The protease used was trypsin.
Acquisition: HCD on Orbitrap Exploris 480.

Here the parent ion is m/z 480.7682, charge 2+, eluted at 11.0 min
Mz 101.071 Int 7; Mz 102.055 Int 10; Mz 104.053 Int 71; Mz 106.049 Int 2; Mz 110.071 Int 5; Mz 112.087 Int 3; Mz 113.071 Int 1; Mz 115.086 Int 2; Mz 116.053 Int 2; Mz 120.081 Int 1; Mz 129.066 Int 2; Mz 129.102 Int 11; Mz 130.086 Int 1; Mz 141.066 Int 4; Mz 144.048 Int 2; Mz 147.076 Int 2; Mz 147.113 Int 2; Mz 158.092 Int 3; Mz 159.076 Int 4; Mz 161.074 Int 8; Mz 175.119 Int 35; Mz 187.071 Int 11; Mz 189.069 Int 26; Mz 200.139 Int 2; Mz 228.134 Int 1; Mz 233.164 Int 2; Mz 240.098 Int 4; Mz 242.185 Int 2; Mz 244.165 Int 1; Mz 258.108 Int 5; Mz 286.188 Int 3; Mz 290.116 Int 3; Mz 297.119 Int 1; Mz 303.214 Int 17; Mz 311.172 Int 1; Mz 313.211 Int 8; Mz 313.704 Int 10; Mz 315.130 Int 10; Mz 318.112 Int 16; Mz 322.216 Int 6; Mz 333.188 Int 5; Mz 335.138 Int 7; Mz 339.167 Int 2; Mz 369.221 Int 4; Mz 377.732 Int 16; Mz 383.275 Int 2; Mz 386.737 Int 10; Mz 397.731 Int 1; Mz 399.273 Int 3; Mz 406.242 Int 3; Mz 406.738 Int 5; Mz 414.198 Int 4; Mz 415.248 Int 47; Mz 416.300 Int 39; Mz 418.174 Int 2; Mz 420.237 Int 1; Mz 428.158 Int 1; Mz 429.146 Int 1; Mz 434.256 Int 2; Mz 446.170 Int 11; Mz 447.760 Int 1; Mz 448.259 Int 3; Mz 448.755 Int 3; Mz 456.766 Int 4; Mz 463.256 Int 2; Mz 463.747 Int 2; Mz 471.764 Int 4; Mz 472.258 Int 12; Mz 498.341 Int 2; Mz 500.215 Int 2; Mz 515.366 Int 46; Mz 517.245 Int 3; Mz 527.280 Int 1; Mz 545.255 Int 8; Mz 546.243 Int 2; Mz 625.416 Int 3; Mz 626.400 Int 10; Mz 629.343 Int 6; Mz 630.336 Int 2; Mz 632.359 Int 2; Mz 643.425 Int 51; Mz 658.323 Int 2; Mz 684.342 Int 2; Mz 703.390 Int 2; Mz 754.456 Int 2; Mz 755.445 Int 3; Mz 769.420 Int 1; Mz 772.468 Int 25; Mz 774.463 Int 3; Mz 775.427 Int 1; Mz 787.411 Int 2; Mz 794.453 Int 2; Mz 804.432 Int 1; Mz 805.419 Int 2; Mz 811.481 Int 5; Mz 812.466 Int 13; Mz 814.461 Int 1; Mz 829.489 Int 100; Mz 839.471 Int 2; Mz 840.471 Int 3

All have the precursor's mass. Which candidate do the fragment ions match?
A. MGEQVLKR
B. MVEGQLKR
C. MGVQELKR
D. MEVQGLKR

Option A. Matches among the b and y ions: 14 for A, 6 for B, 9 for C and 6 for D.

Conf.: confident, 99%
Annotated peaks: immonium Q (101.071), immonium E (102.055), immonium M (104.053), immonium R-17 (112.087), y1-17 (158.092), int(GE-28) (159.076), a2 (161.074), y1 (175.119), int(GE) (187.071), b2 (189.069), int(QV-28) (200.139), int(QV) (228.134), int(EQ-18) (240.098), int(LK) (242.185), int(EQ) (258.108), y2-17 (286.188), a3 (290.116), int(GEQ-18) (297.119), y2 (303.214), y5-17^2 (313.704), int(GEQ) (315.130), b3 (318.112), y5^2 (322.216), y6-18^2 (377.732), y6^2 (386.737), y3-17 (399.273), y7-18^2 (406.242), y7-17^2 (406.738), int(GEQV) (414.198), y7^2 (415.248), y3 (416.300), a4 (418.174), b4-18 (428.158), b4-17 (429.146), b4 (446.170), precursor-18^2 (471.764), precursor-17^2 (472.258), y4-17 (498.341), y4 (515.366), y5-17 (626.400), y5 (643.425), b6 (658.323), y6-18 (754.456), y6-17 (755.445), y6 (772.468), y7-18 (811.481), y7-17 (812.466), y7 (829.489)